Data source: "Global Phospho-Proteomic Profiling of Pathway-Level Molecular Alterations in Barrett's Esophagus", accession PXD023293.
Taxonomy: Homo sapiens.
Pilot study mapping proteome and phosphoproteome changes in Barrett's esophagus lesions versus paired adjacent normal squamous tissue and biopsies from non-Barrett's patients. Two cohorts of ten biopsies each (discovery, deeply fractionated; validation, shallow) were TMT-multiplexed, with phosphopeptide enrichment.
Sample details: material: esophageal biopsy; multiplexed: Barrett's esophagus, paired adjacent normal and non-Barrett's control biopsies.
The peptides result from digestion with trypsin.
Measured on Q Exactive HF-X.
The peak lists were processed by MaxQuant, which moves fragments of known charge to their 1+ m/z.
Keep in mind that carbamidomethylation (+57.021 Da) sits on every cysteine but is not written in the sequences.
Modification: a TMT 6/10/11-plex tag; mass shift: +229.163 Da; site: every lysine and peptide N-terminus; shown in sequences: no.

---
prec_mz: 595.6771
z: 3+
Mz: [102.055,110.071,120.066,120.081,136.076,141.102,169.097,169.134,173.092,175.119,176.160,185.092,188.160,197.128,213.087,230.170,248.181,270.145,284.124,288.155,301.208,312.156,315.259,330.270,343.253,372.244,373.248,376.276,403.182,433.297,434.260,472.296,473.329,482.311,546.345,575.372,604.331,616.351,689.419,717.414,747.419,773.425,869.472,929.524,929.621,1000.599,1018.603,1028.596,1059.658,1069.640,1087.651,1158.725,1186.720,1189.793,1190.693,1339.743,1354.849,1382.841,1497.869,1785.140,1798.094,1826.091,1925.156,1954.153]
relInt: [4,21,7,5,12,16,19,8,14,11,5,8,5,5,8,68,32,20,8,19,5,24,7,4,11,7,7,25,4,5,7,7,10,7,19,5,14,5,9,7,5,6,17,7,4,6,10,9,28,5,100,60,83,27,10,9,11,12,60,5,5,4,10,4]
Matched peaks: 120.066 [y1 +T], 288.155 [y3 +PA], 403.182 [y4 +D], 343.253 [b1 +I], 472.296 [b2 +E], 616.351 [b4 +GS], 1087.651 [b6 +NK], 1186.720 [b7 +V], 1382.841 [b9 +PV], 1497.869 [b10 +D], 102.055 [y1-H2O], 173.092 [y2-H2O], 270.145 [y3-H2O], 1069.640 [b6-H2O], 315.259 [a1], 1059.658 [a6], 1158.725 [a7], 1354.849 [a9], 284.124 [int DPA], 312.156 [int PVD], 230.170 [cleaved tag]
Peptide matches:
1. IEGSNKVPVDPAT (near certain)
Modified residues: only the fixed ones
Theoretical neutral mass: 1784.0086 Da
Cleavages seen: 8 of 12
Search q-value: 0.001
Protein: Gelsolin (GSN, P06396)
Location: 452-464
Neutral mass: 1784.009 Da
Termini: one end was not made by the enzyme
Residues whose order the peaks leave open: G3-S4, N5-K6, P8-V9, P11-A12